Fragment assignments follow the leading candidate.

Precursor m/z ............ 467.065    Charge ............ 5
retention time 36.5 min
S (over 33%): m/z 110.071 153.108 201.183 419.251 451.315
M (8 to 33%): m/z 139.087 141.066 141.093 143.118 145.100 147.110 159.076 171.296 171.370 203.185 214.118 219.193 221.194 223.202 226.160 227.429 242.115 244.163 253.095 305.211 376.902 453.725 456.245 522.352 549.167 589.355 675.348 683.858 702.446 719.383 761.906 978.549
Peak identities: {"b1": 419.25, "y1": 451.32, "Imm-H": 110.07, "b3": 589.36, "b9^2+": 683.86, "b10^2+": 719.38, "b9^3+": 456.25, "y2": 522.35, "b9-NH3^2+": 675.35, "b4": 702.45, "TG-H2O internal": 141.07, "y1^2+": 226.16, "TG internal": 159.08, "whole tag": 305.21}
Match: [+304.2054]-NLGLFQHHDAITGTAK[+304.2054], probability 90%
PTMs: an iTRAQ 8-plex tag on the N-terminus and an iTRAQ 8-plex tag on K16
Calculated mass: 2330.2956 Da
Matched intensity: 52%
Cleavages seen: 7 of 15
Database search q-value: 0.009
Precursor neutral mass: 2330.289 Da
Residues whose order the peaks leave open: L2-G3, F5-D9, I11-T14

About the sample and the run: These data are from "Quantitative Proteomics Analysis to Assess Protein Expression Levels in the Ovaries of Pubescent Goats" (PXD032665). The material is from Capra hircus. The sample: strain: Anhui white goat; material: ovary; itraq mix: prepubertal and pubertal ovaries. The protein sample was treated with trypsin for digestion. The experiment used Q Exactive HF as its mass spectrometer.